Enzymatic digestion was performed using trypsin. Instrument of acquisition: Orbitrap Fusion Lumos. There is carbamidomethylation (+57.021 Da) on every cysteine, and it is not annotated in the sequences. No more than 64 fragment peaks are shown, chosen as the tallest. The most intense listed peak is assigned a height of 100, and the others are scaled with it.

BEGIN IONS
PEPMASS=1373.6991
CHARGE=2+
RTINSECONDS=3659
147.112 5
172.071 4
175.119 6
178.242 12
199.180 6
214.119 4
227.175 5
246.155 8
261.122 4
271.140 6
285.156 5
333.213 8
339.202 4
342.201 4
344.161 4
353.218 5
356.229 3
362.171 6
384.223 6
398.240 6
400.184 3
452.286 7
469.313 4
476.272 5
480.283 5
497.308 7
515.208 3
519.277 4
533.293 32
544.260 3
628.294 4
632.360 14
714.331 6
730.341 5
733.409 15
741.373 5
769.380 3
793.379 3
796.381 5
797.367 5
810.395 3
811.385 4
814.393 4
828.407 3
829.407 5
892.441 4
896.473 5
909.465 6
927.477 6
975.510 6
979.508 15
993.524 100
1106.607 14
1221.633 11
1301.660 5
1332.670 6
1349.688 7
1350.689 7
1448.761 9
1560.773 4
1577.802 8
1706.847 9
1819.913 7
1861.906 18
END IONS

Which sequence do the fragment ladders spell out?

With a charge of 2+, the precursor at m/z 1373.6991 amounts to 2745.384 Da as a neutral molecule.

y series, C-terminal end first, starting from the mass of water plus a proton (19.018):
y1 147.112: +128.094 = K
y3 333.213: +186.101 = maybe S + V; order not shown
y4 476.272: +143.059 = E(+14.02)
y5 533.293: +57.021 = G
y6 632.360: +99.067 = V
y7 733.409: +101.049 = T
y8 896.473: +163.064 = Y
y9 993.524: +97.051 = P
y10 1106.607: +113.083 = L/I
y11 1221.633: +115.026 = D
y12 1349.688: +128.055 = Q
y13 1448.761: +99.073 = V
y14 1577.802: +129.041 = E
y15 1706.847: +129.045 = E
Remaining mass between the last y ion and MH+: 1039.54 = an open gap

b ions in order from the N-terminus, measured from a proton (1.007):
b2 227.175: +226.168 = a gap consistent with L/I + L/I
b4 398.240: +171.065 = maybe G + N; order not shown
b5 497.308: +99.068 = V
b7 741.373: +244.065 = maybe D + E; order not shown
b8 828.407: +87.034 = S
b9 927.477: +99.070 = V

Between the cleavages of b 927.477 and y 1706.847, by the precursor mass: 113.07 = L/I

Result: [226.168 Da][171.065 Da]V[244.065 Da]SVLEEVQDLPYTVGE(+14.02)[186.101 Da]K, incomplete where a mass is shown. Any L could be I.

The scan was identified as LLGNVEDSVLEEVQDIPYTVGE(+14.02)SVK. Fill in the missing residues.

Gap 226.168 -> LL (226.168)
Gap 171.065 -> GN (171.064)
Gap 244.065 -> ED (244.070)
Gap 186.101 -> SV (186.100)
The peptide's calculated mass is 2745.396 Da.

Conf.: fairly confident
Peak labels:
| m/z | ion |
|---|---|
| 147.112 | y1 |
| 333.213 | y3 |
| 476.272 | y4 |
| 533.293 | y5 |
| 632.360 | y6 |
| 733.409 | y7 |
| 896.473 | y8 |
| 993.524 | y9 |
| 1106.607 | y10 |
| 1221.633 | y11 |
| 1349.688 | y12 |
| 1448.761 | y13 |
| 1577.802 | y14 |
| 1706.847 | y15 |
| 227.175 | b2 |
| 398.240 | b4 |
| 497.308 | b5 |
| 741.373 | b7 |
| 828.407 | b8 |
| 927.477 | b9 |
| 975.510 | y9-H2O |
| 1332.670 | y12-NH3 |
| 1560.773 | y14-NH3 |
| 480.283 | b5-NH3 |
| 810.395 | b8-H2O |
| 811.385 | b8-NH3 |
| 909.465 | b9-H2O |
| 199.180 | a2 |
| 469.313 | a5 |
| 172.071 | internal GN |
| 214.119 | internal NV |
| 261.122 | internal PY |
| 271.140 | internal GNV |
| 285.156 | internal LGN |
| 342.201 | internal VLE |
| 344.161 | internal PYT-H2O |
| 362.171 | internal PYT |
| 384.223 | internal LGNV |
| 400.184 | internal GNVE |
| 1350.689 | y12 isotope |